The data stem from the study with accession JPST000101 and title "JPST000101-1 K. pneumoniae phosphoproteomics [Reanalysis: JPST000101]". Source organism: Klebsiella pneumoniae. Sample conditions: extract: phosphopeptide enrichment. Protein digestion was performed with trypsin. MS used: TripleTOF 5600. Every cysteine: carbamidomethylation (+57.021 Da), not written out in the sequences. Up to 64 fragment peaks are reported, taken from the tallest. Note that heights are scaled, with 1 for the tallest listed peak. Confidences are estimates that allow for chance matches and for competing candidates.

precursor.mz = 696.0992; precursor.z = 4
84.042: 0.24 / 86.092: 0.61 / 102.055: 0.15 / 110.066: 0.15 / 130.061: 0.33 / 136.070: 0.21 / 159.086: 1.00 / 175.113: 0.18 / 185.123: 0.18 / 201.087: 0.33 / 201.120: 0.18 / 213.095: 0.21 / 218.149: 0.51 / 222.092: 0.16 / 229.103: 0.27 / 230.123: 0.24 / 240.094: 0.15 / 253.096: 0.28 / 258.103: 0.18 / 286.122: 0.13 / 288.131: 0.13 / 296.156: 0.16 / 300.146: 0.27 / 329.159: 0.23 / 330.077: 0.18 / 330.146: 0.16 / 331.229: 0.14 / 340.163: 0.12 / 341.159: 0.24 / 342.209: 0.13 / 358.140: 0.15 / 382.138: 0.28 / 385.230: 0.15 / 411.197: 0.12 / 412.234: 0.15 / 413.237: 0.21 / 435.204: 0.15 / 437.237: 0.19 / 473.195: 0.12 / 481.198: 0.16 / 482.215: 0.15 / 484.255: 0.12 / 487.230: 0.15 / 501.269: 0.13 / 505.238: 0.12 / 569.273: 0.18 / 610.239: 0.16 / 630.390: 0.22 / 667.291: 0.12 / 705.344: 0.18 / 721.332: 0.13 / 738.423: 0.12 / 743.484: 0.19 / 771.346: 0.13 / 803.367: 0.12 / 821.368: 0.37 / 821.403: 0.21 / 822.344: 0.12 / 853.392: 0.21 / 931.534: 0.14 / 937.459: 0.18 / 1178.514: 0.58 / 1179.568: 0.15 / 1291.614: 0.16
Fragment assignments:
immonium E	102.055
y2-NH3	201.120
y2	218.149
y3	331.229
b3	341.159
b5	569.273
y6	630.390
b7	821.368
y9	931.534
b10	1178.514
Suggested sequence: PGWVEHDPMEIWASQSSTLVEALAK
Estimated probability: 65%
Other candidates: none close
Observed mass: 2780.368 Da